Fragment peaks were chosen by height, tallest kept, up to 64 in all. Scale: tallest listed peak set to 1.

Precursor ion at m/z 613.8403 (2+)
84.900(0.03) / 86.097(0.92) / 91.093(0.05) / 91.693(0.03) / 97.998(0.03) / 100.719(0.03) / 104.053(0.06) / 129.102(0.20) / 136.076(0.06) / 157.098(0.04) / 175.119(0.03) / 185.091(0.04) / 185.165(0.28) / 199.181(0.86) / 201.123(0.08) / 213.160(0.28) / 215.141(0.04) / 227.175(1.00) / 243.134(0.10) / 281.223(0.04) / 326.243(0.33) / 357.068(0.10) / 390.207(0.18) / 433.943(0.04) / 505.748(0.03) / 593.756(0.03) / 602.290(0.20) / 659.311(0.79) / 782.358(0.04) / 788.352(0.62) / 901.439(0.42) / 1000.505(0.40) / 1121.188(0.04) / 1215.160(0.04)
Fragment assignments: y1 +R at 175.119 | y4 +ASG at 390.207 | y6 +PD at 602.290 | y7 +G at 659.311 | y8 +E at 788.352 | y9 +I at 901.439 | y10 +V at 1000.505 | b2 +LI at 227.175 | b3 +V at 326.243 | a2 at 199.181 | int(IV-28) at 185.165 | int(IV) at 213.160 | int(IE-28) at 215.141 | int(IE) at 243.134 | Imm-L/I at 86.097
Sequence: LIVIEGPDASGR
Estimated probability: 99%
PTMs: none
Chemical formula: C53H91N15O18
Theoretical neutral mass: 1225.6667 Da
Error: -0.5 ppm
Matched intensity: 87%
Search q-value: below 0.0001
Protein's organism: Nitrososphaera viennensis
Precursor neutral mass: 1225.666 Da
Residues whose order the peaks leave open: P7-D8, A9-G11

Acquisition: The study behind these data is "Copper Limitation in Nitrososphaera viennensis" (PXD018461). Sample source (organism): Nitrososphaera viennensis EN76. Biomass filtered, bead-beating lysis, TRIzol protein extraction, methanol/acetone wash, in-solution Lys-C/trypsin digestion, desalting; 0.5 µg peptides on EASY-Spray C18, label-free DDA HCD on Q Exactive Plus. Sample details: strain: EN76; material: cells; treatment: copper limitation (TETA chelator); time: 13 days; extract: TRIzol protein extract. Proteins were digested with trypsin. Instrument for these spectra: Q Exactive Plus. Note that fragments of known charge are reported as if singly charged.